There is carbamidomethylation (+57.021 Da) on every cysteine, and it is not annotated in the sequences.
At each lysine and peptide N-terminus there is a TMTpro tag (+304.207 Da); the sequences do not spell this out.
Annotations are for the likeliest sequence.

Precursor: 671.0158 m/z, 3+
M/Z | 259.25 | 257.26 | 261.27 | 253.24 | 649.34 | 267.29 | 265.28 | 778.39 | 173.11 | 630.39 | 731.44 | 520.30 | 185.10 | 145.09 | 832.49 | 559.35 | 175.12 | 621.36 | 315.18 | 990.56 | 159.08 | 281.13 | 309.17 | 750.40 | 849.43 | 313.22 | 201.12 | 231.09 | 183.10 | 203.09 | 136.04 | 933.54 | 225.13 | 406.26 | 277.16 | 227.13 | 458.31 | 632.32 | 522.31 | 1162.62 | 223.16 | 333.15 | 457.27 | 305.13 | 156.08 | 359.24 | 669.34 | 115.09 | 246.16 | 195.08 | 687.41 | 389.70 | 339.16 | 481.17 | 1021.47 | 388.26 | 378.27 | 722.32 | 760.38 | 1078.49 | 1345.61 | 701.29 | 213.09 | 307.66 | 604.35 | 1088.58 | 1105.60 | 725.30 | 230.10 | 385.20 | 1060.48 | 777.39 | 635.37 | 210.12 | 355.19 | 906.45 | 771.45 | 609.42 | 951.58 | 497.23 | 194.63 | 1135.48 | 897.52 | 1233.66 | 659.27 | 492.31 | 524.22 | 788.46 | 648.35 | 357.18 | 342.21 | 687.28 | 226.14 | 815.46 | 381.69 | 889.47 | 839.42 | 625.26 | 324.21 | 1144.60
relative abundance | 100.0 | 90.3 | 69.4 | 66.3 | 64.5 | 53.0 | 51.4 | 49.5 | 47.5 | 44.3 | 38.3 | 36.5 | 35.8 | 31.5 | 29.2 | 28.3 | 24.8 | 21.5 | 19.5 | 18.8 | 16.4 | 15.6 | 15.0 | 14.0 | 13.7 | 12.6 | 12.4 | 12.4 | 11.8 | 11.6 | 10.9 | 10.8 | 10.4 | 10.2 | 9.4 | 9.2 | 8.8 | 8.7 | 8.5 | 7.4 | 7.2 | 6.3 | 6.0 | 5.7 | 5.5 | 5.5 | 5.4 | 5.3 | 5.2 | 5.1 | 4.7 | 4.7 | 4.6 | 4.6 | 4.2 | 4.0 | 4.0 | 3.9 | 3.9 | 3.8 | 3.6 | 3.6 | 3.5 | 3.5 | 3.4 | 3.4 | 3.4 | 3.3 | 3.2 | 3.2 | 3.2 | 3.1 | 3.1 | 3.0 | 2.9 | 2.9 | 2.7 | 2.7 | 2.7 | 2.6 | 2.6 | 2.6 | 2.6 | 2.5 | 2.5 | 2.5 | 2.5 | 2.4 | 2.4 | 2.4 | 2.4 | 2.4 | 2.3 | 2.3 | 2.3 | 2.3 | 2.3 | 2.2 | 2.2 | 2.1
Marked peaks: {"175.12": "y1", "342.21": "y3-NH3", "359.24": "y3", "378.27": "a1", "406.26": "b1", "458.31": "y4", "492.31": "a2", "520.30": "b2", "559.35": "y5", "621.36": "a3", "630.39": "y6", "632.32": "b3-NH3", "649.34": "b3", "731.44": "y7", "750.40": "a4", "760.38": "b4-H2O", "778.39": "b4", "815.46": "y8-NH3", "832.49": "y8", "849.43": "b5", "906.45": "b6", "933.54": "y9", "990.56": "y10", "1021.47": "b7", "1060.48": "b8-H2O", "1078.49": "b8", "1105.60": "y11", "1144.60": "y12-H2O", "1162.62": "y12", "1233.66": "y13"}
Putative peptide: TNEEAGDGTTTATVLAR
Match probability: 99%
Runners-up: nothing close
Formula: C76[13C]7H140N22[15N]2O33; Theoretical neutral mass: 2010.0190 Da; Bond coverage: 15 of 16; Neutral mass: 2010.026 Da; Termini: one end was not made by the enzyme

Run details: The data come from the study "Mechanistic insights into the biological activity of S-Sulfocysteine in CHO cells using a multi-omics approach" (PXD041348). The sample was sourced from Cricetulus griseus. Recorded for this sample: run type: fraction series; strain: CHO-K1 GS; material: cells; extract: tryptic peptides, high pH reversed-phase fraction; fraction: fraction 1. Cleavage enzyme: trypsin. Data acquired on timsTOF Pro.